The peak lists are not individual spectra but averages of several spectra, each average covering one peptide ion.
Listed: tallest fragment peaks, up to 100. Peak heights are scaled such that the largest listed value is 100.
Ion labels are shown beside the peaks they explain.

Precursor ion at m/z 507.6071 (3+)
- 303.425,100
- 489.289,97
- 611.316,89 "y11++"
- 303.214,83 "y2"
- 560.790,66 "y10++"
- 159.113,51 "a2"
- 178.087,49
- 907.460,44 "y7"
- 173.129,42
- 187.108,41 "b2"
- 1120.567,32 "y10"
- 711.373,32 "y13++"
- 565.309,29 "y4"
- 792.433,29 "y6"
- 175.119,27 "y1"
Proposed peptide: VSLTGGVDNLFDKR (99%)
Modified residues: none; Formula: C66H109N19O22; Monoisotopic mass: 1519.7995 Da; Matched intensity: 65%; Protein: Ferrienterobactin receptor (fepA, P05825); Residues the ladder does not order: G5-V7, N9-L10, F11-D12

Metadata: Organism of origin: Escherichia coli. Fragmented by HCD.